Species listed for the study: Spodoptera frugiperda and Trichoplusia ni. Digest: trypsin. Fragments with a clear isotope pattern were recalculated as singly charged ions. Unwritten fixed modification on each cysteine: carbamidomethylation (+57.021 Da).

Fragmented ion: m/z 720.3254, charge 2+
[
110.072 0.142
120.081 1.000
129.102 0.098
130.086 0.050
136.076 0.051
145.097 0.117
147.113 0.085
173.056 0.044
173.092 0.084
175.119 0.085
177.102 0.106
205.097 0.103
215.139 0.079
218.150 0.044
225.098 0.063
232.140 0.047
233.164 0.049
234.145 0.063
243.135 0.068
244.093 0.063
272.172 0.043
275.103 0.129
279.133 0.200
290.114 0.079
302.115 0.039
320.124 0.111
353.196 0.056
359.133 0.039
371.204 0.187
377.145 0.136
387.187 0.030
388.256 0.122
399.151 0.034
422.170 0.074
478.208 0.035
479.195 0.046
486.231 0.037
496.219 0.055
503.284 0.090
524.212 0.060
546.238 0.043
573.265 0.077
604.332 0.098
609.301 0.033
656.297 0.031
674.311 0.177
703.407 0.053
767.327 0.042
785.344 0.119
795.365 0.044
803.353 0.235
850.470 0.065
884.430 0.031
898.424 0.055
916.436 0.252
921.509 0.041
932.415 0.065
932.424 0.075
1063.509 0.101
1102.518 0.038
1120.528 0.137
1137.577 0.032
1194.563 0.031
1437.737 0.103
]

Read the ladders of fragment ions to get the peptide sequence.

Converting the precursor at m/z 720.3254 (2+) to neutral mass gives 1438.636 Da.

y ions: C-terminus first, starting mass water plus a proton (19.018):
y1 147.113: +128.095 = K
y2 234.145: +87.032 = S
y3 371.204: +137.059 = H
y4 486.231: +115.027 = D
y5 573.265: +87.034 = S
y6 674.311: +101.046 = T
y7 803.353: +129.042 = E
y8 916.436: +113.083 = L/I
y9 1063.509: +147.073 = F
y10 1120.528: +57.019 = G
What is left from the last y ion to MH+: 319.12 = a gap (residues unknown)

b series, read from the N-terminus, beginning at a proton (1.007):
b2 173.056: +172.049 = a gap that may be D + G (this step gives no order)
b3 320.124: +147.068 = F
b4 377.145: +57.021 = G
b5 524.212: +147.067 = F

Putting the steps together: [172.049]FGFLETSDHSK. This is not a full sequence. Read L as L or I.

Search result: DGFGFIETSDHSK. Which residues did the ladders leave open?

- DG: calculated 172.048, observed 172.049
Its calculated mass is 1438.636 Da, and the precursor gives 1438.636.

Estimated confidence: 0.99
Interpreted peaks: y1 = 147.11; y2 = 234.15; y3 = 371.20; y4 = 486.23; y5 = 573.27; y6 = 674.31; y7 = 803.35; y8 = 916.44; y9 = 1063.51; y10 = 1120.53; b2 = 173.06; b3 = 320.12; b4 = 377.15; b5 = 524.21; y1-H2O = 129.10; y1-NH3 = 130.09; y3-H2O = 353.20; y6-H2O = 656.30; y7-H2O = 785.34; y8-H2O = 898.42; y10-H2O = 1102.52; b3-H2O = 302.12; b4-H2O = 359.13; a5 = 496.22; internal GF-CO = 177.10; internal GF = 205.10; internal IE-CO = 215.14; internal HS = 225.10; internal IE = 243.14; imm. H = 110.07; imm. F = 120.08